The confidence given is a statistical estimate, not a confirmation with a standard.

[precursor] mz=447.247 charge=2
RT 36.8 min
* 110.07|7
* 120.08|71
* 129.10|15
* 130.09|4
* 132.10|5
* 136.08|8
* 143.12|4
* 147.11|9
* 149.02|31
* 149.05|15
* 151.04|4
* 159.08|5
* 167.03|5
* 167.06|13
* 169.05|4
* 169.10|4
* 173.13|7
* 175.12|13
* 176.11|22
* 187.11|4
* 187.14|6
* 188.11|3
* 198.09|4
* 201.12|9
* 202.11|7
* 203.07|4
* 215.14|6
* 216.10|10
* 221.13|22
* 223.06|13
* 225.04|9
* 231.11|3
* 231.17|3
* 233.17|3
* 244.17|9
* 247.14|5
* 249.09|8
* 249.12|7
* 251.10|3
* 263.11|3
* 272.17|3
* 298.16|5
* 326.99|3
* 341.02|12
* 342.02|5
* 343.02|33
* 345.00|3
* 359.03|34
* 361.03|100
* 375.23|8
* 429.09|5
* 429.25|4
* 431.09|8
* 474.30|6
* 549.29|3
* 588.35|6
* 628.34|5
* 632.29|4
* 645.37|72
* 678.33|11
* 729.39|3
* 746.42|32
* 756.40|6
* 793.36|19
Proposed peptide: FTGNVSIR
Certainty: 0.99
Alternative assignments: none
PTMs: none
Share of listed intensity explained: 32%
Cleavages seen: 6 of 7
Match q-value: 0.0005
Specificity: one end was not made by the enzyme
Assigned peaks:
120.08  Imm-F
175.12  y1
221.13  a2
231.11  b2-18
249.12  b2
375.23  y3
474.30  y4
588.35  y5
628.34  y6-17
645.37  y6
729.39  y7-17
746.42  y7

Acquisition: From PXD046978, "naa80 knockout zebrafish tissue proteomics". The sample is from Danio rerio. The sample: material: gut; genotype: wild type. For digestion, trypsin was used. Fragmentation by HCD; spectra measured on Orbitrap Exploris 480.